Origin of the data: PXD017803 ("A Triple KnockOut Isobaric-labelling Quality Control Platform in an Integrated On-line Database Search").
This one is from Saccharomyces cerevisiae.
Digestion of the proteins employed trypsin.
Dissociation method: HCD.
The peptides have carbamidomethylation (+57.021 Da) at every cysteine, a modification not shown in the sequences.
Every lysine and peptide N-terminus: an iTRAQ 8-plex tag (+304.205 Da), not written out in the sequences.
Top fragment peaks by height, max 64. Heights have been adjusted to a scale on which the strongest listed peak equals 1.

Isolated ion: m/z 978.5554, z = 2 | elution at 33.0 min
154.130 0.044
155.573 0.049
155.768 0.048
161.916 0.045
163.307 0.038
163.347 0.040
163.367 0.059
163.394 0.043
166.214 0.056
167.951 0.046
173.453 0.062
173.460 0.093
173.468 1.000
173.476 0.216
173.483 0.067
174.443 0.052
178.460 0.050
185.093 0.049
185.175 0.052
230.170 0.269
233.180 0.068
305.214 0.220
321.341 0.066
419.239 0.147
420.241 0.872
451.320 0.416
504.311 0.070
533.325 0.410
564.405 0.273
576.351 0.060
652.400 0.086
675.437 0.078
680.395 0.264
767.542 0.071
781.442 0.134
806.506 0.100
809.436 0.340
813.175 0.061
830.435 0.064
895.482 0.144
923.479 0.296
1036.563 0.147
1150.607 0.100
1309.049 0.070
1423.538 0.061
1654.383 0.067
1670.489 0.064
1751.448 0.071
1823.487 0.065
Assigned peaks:
  451.320 y1+ +K
  564.405 y2+ +L
  806.506 y4+ +NQ
  420.241 b1+ +D
  533.325 b2+ +I
  680.395 b3+ +F
  809.436 b4+ +E
  923.479 b5+ +N
  1036.563 b6+ +L
  1150.607 b7+ +N
  675.437 y3-NH3+
  652.400 a3+
  781.442 a4+
  895.482 a5+
  305.214 whole tag
Candidate: DIFENLNNQLK
Confidence: 99%
Chemical formula: C73[13C]14H142N22[15N]2O26
Mass error: +1.3 ppm
Share of listed intensity explained: 53%
Bond coverage: 9 of 10
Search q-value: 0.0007
Protein's organism: Saccharomyces cerevisiae
Measured neutral mass: 1955.096 Da